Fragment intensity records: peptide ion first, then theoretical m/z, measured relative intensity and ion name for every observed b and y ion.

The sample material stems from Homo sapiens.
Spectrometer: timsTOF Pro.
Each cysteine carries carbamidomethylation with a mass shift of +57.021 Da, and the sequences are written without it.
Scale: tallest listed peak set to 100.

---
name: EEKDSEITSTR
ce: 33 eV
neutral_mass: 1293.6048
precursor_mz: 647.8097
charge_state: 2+
mz_values: [464.246, 577.330, 589.246, 706.373, 718.289, 793.405, 831.373, 908.432, 932.421, 1036.527, 1165.570]
intensity_values: [64.7, 27.3, 51.9, 11.2, 27.8, 71.1, 32.1, 100.0, 50.2, 31.0, 37.4]
assignment: ["y(4)", "y(5)", "b(5)", "y(6)", "b(6)", "y(7)", "b(7)", "y(8)", "b(8)", "y(9)", "y(10)"]

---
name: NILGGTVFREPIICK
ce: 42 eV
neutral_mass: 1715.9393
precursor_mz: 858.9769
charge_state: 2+
mz_values: [228.134, 307.143, 341.218, 420.228, 655.377, 802.446, 1062.576, 1087.589, 1184.642, 1297.726, 1376.735, 1410.810]
intensity_values: [89.7, 100.0, 86.3, 62.4, 68.4, 74.4, 41.0, 44.4, 43.6, 32.5, 40.2, 59.8]
assignment: ["b(2)", "y(2)", "b(3)", "y(3)", "b(7)", "b(8)", "y(8)", "b(10)", "b(11)", "b(12)", "y(12)", "b(13)"]

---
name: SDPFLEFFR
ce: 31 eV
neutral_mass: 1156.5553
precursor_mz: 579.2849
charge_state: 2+
mz_values: [322.187, 447.187, 469.256, 560.271, 598.298, 711.382, 858.451, 955.504]
intensity_values: [35.8, 30.6, 28.0, 24.1, 45.6, 100.0, 30.3, 21.8]
assignment: ["y(2)", "b(4)", "y(3)", "b(5)", "y(4)", "y(5)", "y(6)", "y(7)"]

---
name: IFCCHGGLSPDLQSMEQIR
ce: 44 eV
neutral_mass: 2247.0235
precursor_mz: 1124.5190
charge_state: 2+
mz_values: [288.203, 416.262, 421.190, 545.304, 718.280, 775.301, 832.323, 1004.519, 1032.439, 1216.599, 1244.519, 1530.758]
intensity_values: [60.6, 56.2, 100.0, 76.7, 62.1, 54.7, 51.1, 29.2, 43.8, 38.0, 74.5, 40.9]
assignment: ["y(2)", "y(3)", "b(3)", "y(4)", "b(5)", "b(6)", "b(7)", "y(8)", "b(9)", "y(10)", "b(11)", "y(14)"]

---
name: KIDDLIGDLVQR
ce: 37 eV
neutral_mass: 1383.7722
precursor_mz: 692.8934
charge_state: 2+
mz_values: [357.213, 402.246, 472.240, 515.330, 585.324, 630.357, 687.378, 698.408, 755.430, 800.462, 913.547, 1028.573, 1143.600, 1256.684]
intensity_values: [40.2, 60.7, 53.6, 65.5, 47.4, 52.6, 100.0, 90.9, 25.4, 36.4, 45.5, 65.1, 41.1, 44.5]
assignment: ["b(3)", "y(3)", "b(4)", "y(4)", "b(5)", "y(5)", "y(6)", "b(6)", "b(7)", "y(7)", "y(8)", "y(9)", "y(10)", "y(11)"]

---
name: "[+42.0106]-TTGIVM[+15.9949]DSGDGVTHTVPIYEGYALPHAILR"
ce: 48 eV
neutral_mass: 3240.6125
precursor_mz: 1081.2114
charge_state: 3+
mz_values: [288.203, 401.287, 472.324, 555.825, 706.436, 806.946, 819.520, 890.557, 920.443, 1053.620, 1066.496, 1110.642, 1176.539, 1190.126, 1385.655, 1402.748]
intensity_values: [75.0, 52.5, 55.0, 100.0, 71.2, 74.4, 43.8, 27.5, 43.1, 60.6, 81.2, 31.9, 57.5, 43.8, 52.5, 51.3]
assignment: ["y(2)", "y(3)", "y(4)", "y(10) 2+", "y(6)", "y(14) 2+", "y(7)", "y(8)", "b(18) 2+", "y(9)", "b(20) 2+", "y(10)", "b(22) 2+", "y(22) 2+", "b(26) 2+", "y(12)"]

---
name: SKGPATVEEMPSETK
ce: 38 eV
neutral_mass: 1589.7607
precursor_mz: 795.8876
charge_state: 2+
mz_values: [464.235, 561.288, 692.328, 821.371, 950.414, 1049.482, 1150.530, 1221.567]
intensity_values: [100.0, 67.9, 49.1, 60.7, 51.8, 28.6, 8.9, 72.3]
assignment: ["y(4)", "y(5)", "y(6)", "y(7)", "y(8)", "y(9)", "y(10)", "y(11)"]

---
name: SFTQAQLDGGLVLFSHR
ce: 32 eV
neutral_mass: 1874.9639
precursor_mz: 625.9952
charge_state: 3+
mz_values: [200.109, 336.155, 399.210, 535.251, 546.278, 607.338, 659.362, 706.886, 758.431, 770.915, 776.394, 821.439, 871.515, 948.442, 985.558, 1100.585, 1213.669, 1412.765]
intensity_values: [100.0, 50.7, 16.0, 64.0, 34.0, 78.0, 44.0, 26.7, 64.0, 80.7, 84.7, 83.3, 43.3, 32.7, 50.0, 38.0, 70.7, 16.0]
assignment: ["y(3) 2+", "b(3)", "y(3)", "b(5)", "y(4)", "y(11) 2+", "y(5)", "y(13) 2+", "y(6)", "y(14) 2+", "b(7)", "y(15) 2+", "y(7)", "b(9)", "y(9)", "y(10)", "y(11)", "y(13)"]

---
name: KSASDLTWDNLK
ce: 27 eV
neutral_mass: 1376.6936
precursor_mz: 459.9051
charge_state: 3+
mz_values: [287.171, 374.203, 374.240, 388.701, 489.230, 489.267, 602.314, 675.346, 703.362, 776.394]
intensity_values: [57.2, 65.0, 22.6, 99.6, 46.1, 59.7, 100.0, 56.4, 30.0, 36.2]
assignment: ["b(3)", "b(4)", "y(3)", "y(6) 2+", "b(5)", "y(4)", "b(6)", "y(5)", "b(7)", "y(6)"]

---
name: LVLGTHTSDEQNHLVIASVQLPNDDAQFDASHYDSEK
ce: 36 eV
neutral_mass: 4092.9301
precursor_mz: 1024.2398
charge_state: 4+
mz_values: [756.815, 773.386, 778.337, 822.921, 914.981, 919.877, 924.479, 976.419, 1040.448, 1051.433, 1072.061, 1128.603, 1133.498, 1225.559, 1275.093, 1295.623]
intensity_values: [95.2, 86.5, 70.7, 53.2, 100.0, 62.7, 58.7, 84.9, 73.8, 7.9, 55.6, 46.0, 68.3, 72.2, 50.8, 61.9]
assignment: ["y(13) 2+", "b(14) 2+", "y(6)", "b(15) 2+", "b(17) 2+", "y(16) 2+", "b(9)", "y(17) 2+", "y(18) 2+", "y(9)", "b(20) 2+", "b(21) 2+", "y(20) 2+", "y(22) 2+", "y(23) 2+", "b(12)"]